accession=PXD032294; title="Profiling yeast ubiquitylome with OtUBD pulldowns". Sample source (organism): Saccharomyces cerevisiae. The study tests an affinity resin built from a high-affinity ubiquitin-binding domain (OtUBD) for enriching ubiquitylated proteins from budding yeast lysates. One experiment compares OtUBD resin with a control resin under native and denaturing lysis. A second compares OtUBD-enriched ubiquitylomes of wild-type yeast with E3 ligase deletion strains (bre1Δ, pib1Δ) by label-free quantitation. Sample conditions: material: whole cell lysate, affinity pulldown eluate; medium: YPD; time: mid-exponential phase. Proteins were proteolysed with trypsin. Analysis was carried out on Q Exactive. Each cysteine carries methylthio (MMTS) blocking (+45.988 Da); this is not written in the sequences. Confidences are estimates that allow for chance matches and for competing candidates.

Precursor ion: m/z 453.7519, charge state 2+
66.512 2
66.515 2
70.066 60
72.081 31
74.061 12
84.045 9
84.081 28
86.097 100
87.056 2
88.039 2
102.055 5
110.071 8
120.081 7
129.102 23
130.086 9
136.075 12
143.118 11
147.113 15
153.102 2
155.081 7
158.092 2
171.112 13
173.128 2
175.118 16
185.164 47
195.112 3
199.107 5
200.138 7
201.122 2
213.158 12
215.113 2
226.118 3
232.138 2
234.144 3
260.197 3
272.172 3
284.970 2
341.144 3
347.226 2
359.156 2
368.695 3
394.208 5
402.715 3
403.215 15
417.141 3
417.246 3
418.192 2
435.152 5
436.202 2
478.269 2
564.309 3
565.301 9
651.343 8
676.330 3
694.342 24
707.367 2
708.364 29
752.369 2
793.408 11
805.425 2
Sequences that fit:
1. LVESSMIK [0.98]
Molecular formula: C39H71N9O13S
Theoretical neutral mass: 905.4892 Da
Intensity explained: 54%
Taxon: Saccharomyces cerevisiae
Assigned peaks: 72.081 (immonium V); 84.045 (immonium E-H2O); 84.081 (immonium K-NH3); 86.097 (immonium L/I); 102.055 (immonium E); 129.102 (y1-H2O); 130.086 (y1-NH3); 147.113 (y1); 185.164 (a2); 213.158 (b2); 260.197 (y2); 435.152 (internal ESSM); 478.269 (y4); 565.301 (y5); 676.330 (y6-H2O); 694.342 (y6); 793.408 (y7)
Probably mixed in: TPGSFIER (2+, m/z 453.74): 175.118 (y1); 199.107 (b2); 417.246 (y3); 564.309 (y4); 651.343 (y5); 708.364 (y6)